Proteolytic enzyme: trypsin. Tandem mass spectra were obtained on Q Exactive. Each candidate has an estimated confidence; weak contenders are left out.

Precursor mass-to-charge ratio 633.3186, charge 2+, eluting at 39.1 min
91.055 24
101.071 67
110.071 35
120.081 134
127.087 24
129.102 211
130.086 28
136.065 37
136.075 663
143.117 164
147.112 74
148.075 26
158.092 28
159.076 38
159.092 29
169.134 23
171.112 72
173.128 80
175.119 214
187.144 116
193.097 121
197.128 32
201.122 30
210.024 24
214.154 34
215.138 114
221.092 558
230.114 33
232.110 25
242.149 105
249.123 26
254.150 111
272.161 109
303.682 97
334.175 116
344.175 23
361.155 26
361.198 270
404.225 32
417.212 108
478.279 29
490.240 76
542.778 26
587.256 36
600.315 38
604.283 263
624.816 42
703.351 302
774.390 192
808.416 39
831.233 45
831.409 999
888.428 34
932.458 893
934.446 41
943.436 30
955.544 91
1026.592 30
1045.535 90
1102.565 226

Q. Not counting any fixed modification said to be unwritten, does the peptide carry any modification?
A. The answer is no.

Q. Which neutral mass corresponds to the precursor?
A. The m/z less the proton mass (1.00728), all multiplied by 2, is 1264.623 Da.

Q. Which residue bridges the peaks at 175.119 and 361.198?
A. Difference 186.079, in line with tryptophan (W) (residue mass 186.079).

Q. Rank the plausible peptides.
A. YGLTGAVNEWR (99%)

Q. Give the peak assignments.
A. y7 at 831.409; y8 at 932.458; imm(Y) at 136.075; b2 at 221.092; y5 at 703.351; y2 at 361.198; y4 at 604.283; y10 at 1102.565; y1 at 175.119; y6 at 774.390; int GL-CO at 143.117; a2 at 193.097; int LT-CO at 187.144; b3 at 334.175; int LT at 215.138; int GLT-H2O at 254.150; int GLT at 272.161; b4-H2O at 417.212; y9 at 1045.535; y3 at 490.240; int GL at 171.112; int TG at 159.076; y4-NH3 at 587.256; int TGA at 230.114; int LT-H2O at 197.128; imm(W) at 159.092; y1-NH3 at 158.092; y10-H2O++ at 542.778; y2-NH3 at 344.175